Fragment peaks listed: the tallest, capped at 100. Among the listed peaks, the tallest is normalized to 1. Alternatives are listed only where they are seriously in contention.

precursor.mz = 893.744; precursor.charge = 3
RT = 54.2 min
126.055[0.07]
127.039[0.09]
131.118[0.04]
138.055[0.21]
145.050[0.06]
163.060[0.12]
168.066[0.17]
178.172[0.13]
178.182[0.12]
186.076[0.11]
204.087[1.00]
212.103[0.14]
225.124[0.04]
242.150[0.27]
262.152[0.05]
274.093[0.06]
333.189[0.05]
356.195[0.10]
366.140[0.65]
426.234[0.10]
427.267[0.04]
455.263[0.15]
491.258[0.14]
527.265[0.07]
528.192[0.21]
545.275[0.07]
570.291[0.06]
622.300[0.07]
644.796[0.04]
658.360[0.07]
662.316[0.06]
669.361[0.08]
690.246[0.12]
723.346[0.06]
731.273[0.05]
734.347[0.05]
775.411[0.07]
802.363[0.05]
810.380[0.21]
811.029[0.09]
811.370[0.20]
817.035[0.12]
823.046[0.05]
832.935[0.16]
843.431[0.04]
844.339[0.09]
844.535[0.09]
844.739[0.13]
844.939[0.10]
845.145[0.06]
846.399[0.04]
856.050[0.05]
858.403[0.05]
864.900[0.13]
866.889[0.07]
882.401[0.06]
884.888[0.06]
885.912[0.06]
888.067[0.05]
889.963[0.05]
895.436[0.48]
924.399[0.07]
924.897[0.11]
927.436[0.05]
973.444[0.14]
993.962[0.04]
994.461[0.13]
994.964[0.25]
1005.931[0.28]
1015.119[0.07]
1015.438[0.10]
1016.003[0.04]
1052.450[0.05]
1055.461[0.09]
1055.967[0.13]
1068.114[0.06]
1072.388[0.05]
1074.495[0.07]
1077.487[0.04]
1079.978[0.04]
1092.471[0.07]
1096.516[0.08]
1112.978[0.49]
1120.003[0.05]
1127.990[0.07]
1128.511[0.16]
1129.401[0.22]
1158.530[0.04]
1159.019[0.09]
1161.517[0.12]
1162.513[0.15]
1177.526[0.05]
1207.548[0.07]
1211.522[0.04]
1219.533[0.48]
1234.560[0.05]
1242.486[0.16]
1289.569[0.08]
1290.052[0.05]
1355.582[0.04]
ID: IQNVDVYDEGPYTC[+57.0215]SVQTDNHPK
ID confidence: 90%
Alternatives: n/a
Explained intensity: 23%; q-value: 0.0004; Precursor neutral mass: 2678.210 Da; Stretches of unproven order: G10-K23
Peak annotations: b2-NH3 225.124 | b2 242.150 | b3 356.195 | a4 427.267 | b4 455.263 | b5 570.291 | b6 669.361 | y14²⁺ 802.363 | y22³⁺ 856.050 | y15²⁺ 866.889 | parent-NH3³⁺ 888.067 | y16²⁺ 924.399 | y16²⁺ M+1 924.897 | y17²⁺ 1005.931 | y18²⁺ 1055.461 | y18²⁺ M+1 1055.967 | y19²⁺ 1112.978 | y20²⁺ 1162.513 | y21²⁺ 1219.533

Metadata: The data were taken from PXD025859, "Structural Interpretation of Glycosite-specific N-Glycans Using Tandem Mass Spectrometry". Sample details: organism: Mus musculus; material: brain; treatment: hexosaminidase. The digesting enzyme was trypsin. Recorded with HCD fragmentation (instrument: Orbitrap Fusion Lumos).